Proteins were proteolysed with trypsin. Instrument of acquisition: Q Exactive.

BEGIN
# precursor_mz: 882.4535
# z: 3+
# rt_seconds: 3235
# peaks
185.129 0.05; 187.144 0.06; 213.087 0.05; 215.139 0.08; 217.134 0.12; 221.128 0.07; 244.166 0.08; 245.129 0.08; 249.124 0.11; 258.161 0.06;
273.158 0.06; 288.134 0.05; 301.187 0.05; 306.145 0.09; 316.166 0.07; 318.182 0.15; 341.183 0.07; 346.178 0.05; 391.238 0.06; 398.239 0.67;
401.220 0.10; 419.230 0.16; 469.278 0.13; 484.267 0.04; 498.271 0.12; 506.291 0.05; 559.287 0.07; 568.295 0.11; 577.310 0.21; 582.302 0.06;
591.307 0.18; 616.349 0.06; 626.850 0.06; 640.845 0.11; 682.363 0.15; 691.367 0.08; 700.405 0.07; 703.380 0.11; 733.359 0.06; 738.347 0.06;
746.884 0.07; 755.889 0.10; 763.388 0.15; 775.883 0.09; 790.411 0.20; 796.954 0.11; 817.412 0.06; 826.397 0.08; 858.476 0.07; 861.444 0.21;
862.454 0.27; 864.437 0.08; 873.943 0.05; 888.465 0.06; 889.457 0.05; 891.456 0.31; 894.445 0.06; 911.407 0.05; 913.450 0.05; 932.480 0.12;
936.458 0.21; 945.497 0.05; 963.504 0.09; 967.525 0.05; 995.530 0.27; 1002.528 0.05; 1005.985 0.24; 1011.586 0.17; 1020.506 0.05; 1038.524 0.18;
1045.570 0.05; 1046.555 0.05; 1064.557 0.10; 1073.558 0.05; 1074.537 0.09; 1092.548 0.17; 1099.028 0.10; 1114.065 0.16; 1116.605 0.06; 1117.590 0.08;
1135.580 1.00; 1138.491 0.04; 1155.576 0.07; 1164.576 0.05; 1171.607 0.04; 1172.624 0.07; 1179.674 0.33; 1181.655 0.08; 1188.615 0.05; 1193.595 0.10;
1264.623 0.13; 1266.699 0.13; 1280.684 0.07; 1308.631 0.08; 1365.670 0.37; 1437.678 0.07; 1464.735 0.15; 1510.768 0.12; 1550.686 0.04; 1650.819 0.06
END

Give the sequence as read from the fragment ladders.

Precursor (3+) at m/z 882.4535: neutral mass 2644.339 Da.

The y ions, taken from the C-terminus, build up from water plus a proton (19.018):
y2 244.166: +225.148 = a mass that would fit K + P
y3 301.187: +57.021 = G
y4 398.239: +97.052 = P
y5 469.278: +71.039 = A
y6 616.349: +147.071 = F
y7 703.380: +87.031 = S
y8 790.411: +87.031 = S
y9 891.456: +101.045 = T
y10 1038.524: +147.068 = F
y11 1135.580: +97.056 = P
y12 1264.623: +129.043 = E
y13 1365.670: +101.047 = T
y14 1464.735: +99.065 = V
y15 1650.819: +186.084 = W
Whole peptide (MH+) minus the last y ion: 994.53 = an unresolved gap

Reading from the N-terminal end, the b series starts at a proton (1.007):
b(n) 318.182: +317.175 = an unresolved gap
b(n) 419.230: +101.048 = T
b(n) 858.476: +439.246 = an unresolved gap
b(n) 995.530: +137.054 = H
b(n) 1280.684: +285.154 = a mass that would fit E + R, or V + W
b(n) 1510.768: +230.084 = a mass that would fit E + T

Sequence with mass gaps: [317.175]T[439.246]HWVTEPFTSSFAPG[225.148].

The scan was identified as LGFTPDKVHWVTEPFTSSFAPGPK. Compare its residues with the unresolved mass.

Gap 317.175 -> LGF (317.174)
Gap 439.246 -> PDKV (439.243)
Gap 225.148 -> PK (225.148)
Total: 2644.333 Da calculated, 2644.339 Da from the precursor.

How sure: secure, 99%
Fragment matches: 244.166 y2, 301.187 y3, 398.239 y4, 469.278 y5, 616.349 y6, 703.380 y7, 790.411 y8, 891.456 y9, 1038.524 y10, 1135.580 y11, 568.295 y11++, 1264.623 y12, 1365.670 y13, 1464.735 y14, 1650.819 y15, 894.445 y16++, 1114.065 y20++, 1164.576 y21++, 318.182 b3, 419.230 b4, 858.476 b8, 995.530 b9, 498.271 b9++, 591.307 b10++, 1280.684 b11, 640.845 b11++, 691.367 b12++, 1510.768 b13, 755.889 b13++, 1020.506 y10-H2O, 559.287 y11-H2O++, 1155.576 y21-H2O++, 401.220 b4-H2O, 582.302 b10-H2O++, 682.363 b12-H2O++, 746.884 b13-H2O++, 213.087 int(PD), 217.134 int(PF-CO), 221.128 int(FT-CO), 245.129 int(PF), 249.124 int(FT), 288.134 int(GFT-H2O), 306.145 int(GFT), 316.166 int(FAP), 341.183 int(PDK), 346.178 int(FTP), 577.310 int(PDKVH), 763.388 int(PDKVHW)